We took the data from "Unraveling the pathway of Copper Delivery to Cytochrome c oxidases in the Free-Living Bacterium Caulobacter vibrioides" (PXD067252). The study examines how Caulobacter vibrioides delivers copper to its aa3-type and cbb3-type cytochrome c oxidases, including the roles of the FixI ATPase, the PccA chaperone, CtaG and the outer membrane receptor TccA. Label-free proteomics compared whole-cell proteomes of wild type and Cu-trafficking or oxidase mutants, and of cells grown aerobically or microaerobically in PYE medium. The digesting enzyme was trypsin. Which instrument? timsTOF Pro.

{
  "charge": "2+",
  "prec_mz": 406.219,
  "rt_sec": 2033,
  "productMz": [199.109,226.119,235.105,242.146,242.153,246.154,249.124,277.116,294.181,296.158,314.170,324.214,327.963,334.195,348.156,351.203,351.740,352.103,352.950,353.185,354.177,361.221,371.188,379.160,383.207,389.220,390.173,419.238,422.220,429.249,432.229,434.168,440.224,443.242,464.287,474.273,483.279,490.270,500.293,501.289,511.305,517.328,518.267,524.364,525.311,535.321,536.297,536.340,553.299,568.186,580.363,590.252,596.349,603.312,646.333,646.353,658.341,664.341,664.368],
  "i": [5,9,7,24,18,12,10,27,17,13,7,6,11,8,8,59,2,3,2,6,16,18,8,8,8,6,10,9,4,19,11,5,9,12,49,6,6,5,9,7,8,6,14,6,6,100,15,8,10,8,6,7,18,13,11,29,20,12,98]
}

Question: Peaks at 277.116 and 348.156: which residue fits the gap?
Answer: Delta = 71.040; match: alanine (A) (residue mass 71.037).

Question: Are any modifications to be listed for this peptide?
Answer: No, none.

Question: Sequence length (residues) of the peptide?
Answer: The peptide has 7 residues.

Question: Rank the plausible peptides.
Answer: FEALGFK, probability 0.98

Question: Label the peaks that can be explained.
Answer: 249.124 a2; 277.116 b2; 294.181 y2; 314.170 internal-EAL; 348.156 b3; 351.203 y3; 389.220 internal-ALGF; 464.287 y4; 490.270 a5; 518.267 b5; 535.321 y5; 646.353 y6-H2O; 664.368 y6

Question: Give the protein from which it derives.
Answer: Deoxyhypusine synthase-like protein (CC_0359, Q9AB72), residues 122 to 128.